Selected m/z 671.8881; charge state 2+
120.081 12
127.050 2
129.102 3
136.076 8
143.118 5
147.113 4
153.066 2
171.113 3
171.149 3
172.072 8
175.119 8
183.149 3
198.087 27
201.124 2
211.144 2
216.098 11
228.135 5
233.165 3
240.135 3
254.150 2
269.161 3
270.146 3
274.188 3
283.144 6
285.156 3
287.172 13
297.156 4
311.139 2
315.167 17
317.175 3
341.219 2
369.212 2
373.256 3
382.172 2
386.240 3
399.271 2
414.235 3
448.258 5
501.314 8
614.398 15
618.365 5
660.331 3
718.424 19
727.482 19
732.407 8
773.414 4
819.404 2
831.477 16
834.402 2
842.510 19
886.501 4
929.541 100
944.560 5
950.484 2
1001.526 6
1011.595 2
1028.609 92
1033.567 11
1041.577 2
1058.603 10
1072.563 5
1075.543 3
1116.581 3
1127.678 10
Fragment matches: y1 (175.12), y2 (274.19), y3 (373.26), y4 (501.31), y5 (614.40), y6 (727.48), y7 (842.51), y8 (929.54), y9 (1028.61), y10 (1127.68), b3 (216.10), b4 (315.17), b5 (414.24), b2-H2O (127.05), b3-H2O (198.09), b4-H2O (297.16), a4 (287.17), a5 (386.24), internal-AV-CO (143.12), internal-AV (171.11), internal-QV (228.14), internal-IQV (341.22)
Peptide: GSAVVSDIIQVVR, probability 99%
Modifications: none | Chemical formula: C58H103N17O19 | Calculated monoisotopic mass: 1341.7616 Da | Explained intensity: 65% | Peptide ends: one end was not made by the enzyme

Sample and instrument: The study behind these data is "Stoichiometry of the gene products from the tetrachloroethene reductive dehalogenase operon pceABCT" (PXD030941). The protease here was trypsin. The mass spectrometer was Orbitrap Exploris 480.